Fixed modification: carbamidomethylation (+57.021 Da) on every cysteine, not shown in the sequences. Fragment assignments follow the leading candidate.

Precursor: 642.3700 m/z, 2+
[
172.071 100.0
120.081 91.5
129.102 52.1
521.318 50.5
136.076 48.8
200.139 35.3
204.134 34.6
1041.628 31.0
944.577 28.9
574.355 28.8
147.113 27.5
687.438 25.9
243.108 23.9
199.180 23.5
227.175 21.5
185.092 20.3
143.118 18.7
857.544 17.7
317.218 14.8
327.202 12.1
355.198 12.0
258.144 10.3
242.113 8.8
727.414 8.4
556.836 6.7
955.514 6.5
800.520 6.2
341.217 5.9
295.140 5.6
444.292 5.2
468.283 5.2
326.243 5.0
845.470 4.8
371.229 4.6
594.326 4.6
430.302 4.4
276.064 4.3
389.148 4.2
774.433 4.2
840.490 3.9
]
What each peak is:
147.113,y1 +K
204.134,y2 +G
317.218,y3 +L
430.302,y4 +L
574.355,y6 +GS
687.438,y7 +L
800.520,y8 +L
857.544,y9 +G
944.577,y10 +S
1041.628,y11 +P
521.318,y11^2
556.836,y12^2 +A
172.071,b2 +GN
243.108,b3 +A
129.102,y1-H2O
185.092,int PS
199.180,int LL-CO
227.175,int LL
242.113,int PSG
258.144,int SGL
341.217,int GLLG
355.198,int PSGL
371.229,int SGLL
468.283,int PSGLL
Proposed peptide: GNAPSGLLGSLLGK
ID confidence: high, 99%
Modified residues: none | Matched intensity: 68% | Bond coverage: 11 of 13 | Protein's organism: Bos taurus | Residues whose order the peaks leave open: G1-N2, G9-S10

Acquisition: Source organism: Bos taurus. Proteins were cut into peptides with trypsin. The measurements were made on Q Exactive HF.